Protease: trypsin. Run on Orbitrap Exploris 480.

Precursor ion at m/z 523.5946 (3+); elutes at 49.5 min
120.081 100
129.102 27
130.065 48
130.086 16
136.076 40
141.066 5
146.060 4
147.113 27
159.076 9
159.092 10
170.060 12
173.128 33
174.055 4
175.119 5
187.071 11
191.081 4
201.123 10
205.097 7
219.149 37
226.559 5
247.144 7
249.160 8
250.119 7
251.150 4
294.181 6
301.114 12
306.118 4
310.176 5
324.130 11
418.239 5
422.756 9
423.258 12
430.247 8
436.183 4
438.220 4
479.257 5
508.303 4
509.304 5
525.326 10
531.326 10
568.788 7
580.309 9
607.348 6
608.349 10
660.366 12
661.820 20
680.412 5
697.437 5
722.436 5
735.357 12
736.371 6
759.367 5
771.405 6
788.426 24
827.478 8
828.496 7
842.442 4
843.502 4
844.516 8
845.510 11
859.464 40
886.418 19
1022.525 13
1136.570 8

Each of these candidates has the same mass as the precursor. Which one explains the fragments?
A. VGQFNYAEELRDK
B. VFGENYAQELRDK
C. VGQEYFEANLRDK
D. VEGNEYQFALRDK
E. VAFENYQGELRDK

The answer is B, VFGENYAQELRDK. Matched b and y fragment ions: 5 for A, 12 for B, 4 for C, 4 for D and 5 for E.

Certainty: 0.99
Explained peaks: 120.081 -> Imm-F, 129.102 -> y(1)-H2O, 130.086 -> y(1)-NH3, 136.076 -> Imm-Y, 147.113 -> y(1), 159.076 -> internal GE-CO, 187.071 -> internal GE, 205.097 -> internal FG, 219.149 -> a(2), 247.144 -> b(2), 301.114 -> internal GEN, 418.239 -> y(3), 531.326 -> y(4), 568.788 -> y(9)++, 660.366 -> y(5), 661.820 -> y(11)++, 735.357 -> y(12)++, 771.405 -> y(6)-NH3, 788.426 -> y(6), 842.442 -> y(7)-NH3, 859.464 -> y(7), 1022.525 -> y(8), 1136.570 -> y(9)